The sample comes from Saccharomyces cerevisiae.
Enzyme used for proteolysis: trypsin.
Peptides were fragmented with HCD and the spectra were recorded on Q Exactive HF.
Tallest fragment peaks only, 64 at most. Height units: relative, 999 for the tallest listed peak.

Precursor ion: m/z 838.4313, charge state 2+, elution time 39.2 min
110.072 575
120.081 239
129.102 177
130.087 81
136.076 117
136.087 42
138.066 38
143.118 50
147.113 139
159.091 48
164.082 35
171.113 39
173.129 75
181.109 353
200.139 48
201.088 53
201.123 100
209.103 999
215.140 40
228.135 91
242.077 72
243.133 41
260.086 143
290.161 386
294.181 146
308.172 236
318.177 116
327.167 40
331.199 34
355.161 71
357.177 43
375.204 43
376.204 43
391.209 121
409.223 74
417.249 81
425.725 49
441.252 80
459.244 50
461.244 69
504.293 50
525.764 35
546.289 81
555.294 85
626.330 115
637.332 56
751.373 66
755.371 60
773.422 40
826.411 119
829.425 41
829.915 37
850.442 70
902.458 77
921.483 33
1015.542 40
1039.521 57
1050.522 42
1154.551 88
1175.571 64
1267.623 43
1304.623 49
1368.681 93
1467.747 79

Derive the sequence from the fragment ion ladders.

For the precursor at m/z 838.4313 in charge state 2+, the neutral mass is 1674.848 Da.

y series | from C-terminus | start H2O + H+ (19.018):
y1 147.113: +128.095 = K
y2 294.181: +147.068 = F
y3 441.252: +147.071 = F
y4 555.294: +114.042 = N
y5 626.330: +71.036 = A
y6 755.371: +129.041 = E
y7 826.411: +71.040 = A
y9 1039.521: +213.110 = possibly G + R, or N + V
y10 1154.551: +115.030 = D
y11 1267.623: +113.072 = L/I
y12 1368.681: +101.058 = T
y13 1467.747: +99.066 = V
Last y ion to MH+: 208.11 = possibly A + H

Beginning at a proton (1.007), read the b ions from the N-terminus:
b2 209.103: +208.096 = possibly A + H
b3 308.172: +99.069 = V
b4 409.223: +101.051 = T
b6 637.332: +228.109 = possibly D + L/I, or E + V, or M + P
b7 751.373: +114.041 = N
b8 850.442: +99.069 = V
b9 921.483: +71.041 = A
b10 1050.522: +129.039 = E

Result: {208.096}VTLDNVAEANFFK, incomplete where a mass is shown. L = Leu or Ile.

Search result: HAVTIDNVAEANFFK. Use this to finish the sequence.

HA accounts for the 208.096 gap (calc. 208.096).
The whole peptide comes to 1674.837 Da, against 1674.848 measured.

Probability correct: 0.90
Peak assignments: 110.07 is imm. H | 120.08 is imm. F | 129.10 is y1-H2O | 130.09 is y1-NH3 | 143.12 is int AV-CO | 147.11 is y1 | 171.11 is int AV | 173.13 is int VT-CO | 181.11 is a2 | 201.09 is int AE | 201.12 is int VT | 209.10 is b2 | 215.14 is int TI | 290.16 is b3-H2O | 294.18 is y2 | 308.17 is b3 | 391.21 is b4-H2O | 409.22 is b4 | 425.73 is b8 2+ | 441.25 is y3 | 461.24 is b9 2+ | 504.29 is b5-H2O | 525.76 is b10 2+ | 555.29 is y4 | 626.33 is y5 | 637.33 is b6 | 751.37 is b7 | 755.37 is y6 | 826.41 is y7 | 829.43 is parent-H2O 2+ | 829.92 is parent-NH3 2+ | 850.44 is b8 | 921.48 is b9 | 1039.52 is y9 | 1050.52 is b10 | 1154.55 is y10 | 1267.62 is y11 | 1368.68 is y12 | 1467.75 is y13